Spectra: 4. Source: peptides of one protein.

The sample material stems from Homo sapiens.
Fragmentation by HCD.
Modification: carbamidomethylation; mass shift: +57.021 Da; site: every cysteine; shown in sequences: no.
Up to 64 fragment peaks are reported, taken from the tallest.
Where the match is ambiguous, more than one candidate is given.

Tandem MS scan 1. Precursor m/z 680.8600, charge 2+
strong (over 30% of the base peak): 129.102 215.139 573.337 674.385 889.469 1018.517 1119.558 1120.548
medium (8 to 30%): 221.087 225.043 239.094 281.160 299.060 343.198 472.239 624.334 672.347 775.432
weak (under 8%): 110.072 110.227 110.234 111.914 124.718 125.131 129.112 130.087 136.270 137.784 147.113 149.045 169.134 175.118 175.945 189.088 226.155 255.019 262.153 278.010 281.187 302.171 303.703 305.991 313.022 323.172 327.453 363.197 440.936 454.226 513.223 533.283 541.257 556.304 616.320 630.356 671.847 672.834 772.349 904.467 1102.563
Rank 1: [Acetyl]-AKTENTTPITSR (very strong)
Identified fragments: 175.118 is y1, 262.153 is y2, 363.197 is y3, 573.337 is y5, 674.385 is y6, 775.432 is y7, 889.469 is y8, 1018.517 is y9, 1119.558 is y10, 624.334 is y11^2+, 343.198 is b3, 472.239 is b4, 556.304 is y5-17, 454.226 is b4-18, 671.847 is precursor-18^2+, 672.347 is precursor-17^2+, 189.088 is internal-TS, 215.139 is internal-IT, 302.171 is internal-ITS

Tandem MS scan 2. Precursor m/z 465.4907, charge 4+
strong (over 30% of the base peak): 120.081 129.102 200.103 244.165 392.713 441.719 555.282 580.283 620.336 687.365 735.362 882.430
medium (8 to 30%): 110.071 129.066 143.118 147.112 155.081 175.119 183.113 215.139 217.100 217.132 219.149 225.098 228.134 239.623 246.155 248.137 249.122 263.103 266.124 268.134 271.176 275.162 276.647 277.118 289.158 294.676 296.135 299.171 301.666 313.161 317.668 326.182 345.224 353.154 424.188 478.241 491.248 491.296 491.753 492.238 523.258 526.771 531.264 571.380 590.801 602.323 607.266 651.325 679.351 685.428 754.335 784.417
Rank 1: ASHQVGVAGAVFDESTRK (very strong)
Identified fragments: 147.112 is y1, 491.296 is y4, 620.336 is y5, 735.362 is y6, 882.430 is y7, 441.719 is y7^2+, 491.248 is y8^2+, 526.771 is y9^2+, 555.282 is y10^2+, 590.801 is y11^2+, 296.135 is b3, 523.258 is b5, 580.283 is b6, 679.351 is b7, 129.102 is y1-18, 602.323 is y5-18, 301.666 is y5-18^2+, 129.066 is internal-AG, 200.103 is internal-AGA, 225.098 is internal-SH, 228.134 is internal-QV, 263.103 is internal-FD, 266.124 is internal-HQ, 299.171 is internal-VAGA, 353.154 is internal-SHQ, 110.071 is imm. H, 120.081 is imm. F, 491.753 is y8^2+ isotope

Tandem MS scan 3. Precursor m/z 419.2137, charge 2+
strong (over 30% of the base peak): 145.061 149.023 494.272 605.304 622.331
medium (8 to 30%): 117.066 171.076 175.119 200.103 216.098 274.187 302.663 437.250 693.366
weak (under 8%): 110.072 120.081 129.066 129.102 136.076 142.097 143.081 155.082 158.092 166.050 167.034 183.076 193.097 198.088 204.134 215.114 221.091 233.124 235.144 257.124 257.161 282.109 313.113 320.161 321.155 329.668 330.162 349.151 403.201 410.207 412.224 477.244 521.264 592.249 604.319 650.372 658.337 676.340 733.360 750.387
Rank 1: SGAQGYVR (very strong)
Identified fragments: 175.119 is y1, 274.187 is y2, 437.250 is y3, 494.272 is y4, 622.331 is y5, 693.366 is y6, 750.387 is y7, 145.061 is b2, 216.098 is b3, 158.092 is y1-17, 257.161 is y2-17, 477.244 is y4-17, 605.304 is y5-17, 676.340 is y6-17, 733.360 is y7-17, 198.088 is b3-18, 117.066 is a2, 410.207 is precursor-18^2+, 129.066 is internal-GA, 193.097 is internal-GY-28, 200.103 is internal-AQ, 221.091 is internal-GY, 257.124 is internal-GAQ, 320.161 is internal-GYV, 349.151 is internal-QGY, 136.076 is imm. Y

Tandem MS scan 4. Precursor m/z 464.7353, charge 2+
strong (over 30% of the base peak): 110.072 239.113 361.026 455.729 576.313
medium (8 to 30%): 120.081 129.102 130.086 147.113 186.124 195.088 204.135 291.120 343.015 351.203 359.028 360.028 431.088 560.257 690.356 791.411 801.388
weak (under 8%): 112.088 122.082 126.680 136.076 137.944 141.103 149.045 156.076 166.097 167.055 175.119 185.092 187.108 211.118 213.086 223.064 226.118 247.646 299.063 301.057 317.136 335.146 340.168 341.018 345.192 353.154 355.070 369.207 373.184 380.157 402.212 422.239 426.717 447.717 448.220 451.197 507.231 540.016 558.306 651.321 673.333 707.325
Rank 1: HTNPGAFGK (very strong)
Identified fragments: 147.113 is y1, 204.135 is y2, 351.203 is y3, 422.239 is y4, 576.313 is y6, 690.356 is y7, 791.411 is y8, 239.113 is b2, 353.154 is b3, 507.231 is b5, 129.102 is y1-18, 130.086 is y1-17, 186.124 is y2-18, 187.108 is y2-17, 673.333 is y7-17, 335.146 is b3-18, 560.257 is b6-18, 707.325 is b7-18, 211.118 is a2, 455.729 is precursor-18^2+, 226.118 is internal-PGA, 373.184 is internal-PGAF, 110.072 is imm. H, 120.081 is imm. F

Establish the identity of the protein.
Nucleoside diphosphate-linked moiety X motif 6 (NUDT6, P53370).

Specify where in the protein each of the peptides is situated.
SGAQGYVR (30-37), ASHQVGVAGAVFDESTRK (140-157), HTNPGAFGK (212-220), AKTENTTPITSR (255-266).

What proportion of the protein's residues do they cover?
47 of 316 amino acid residues (15%).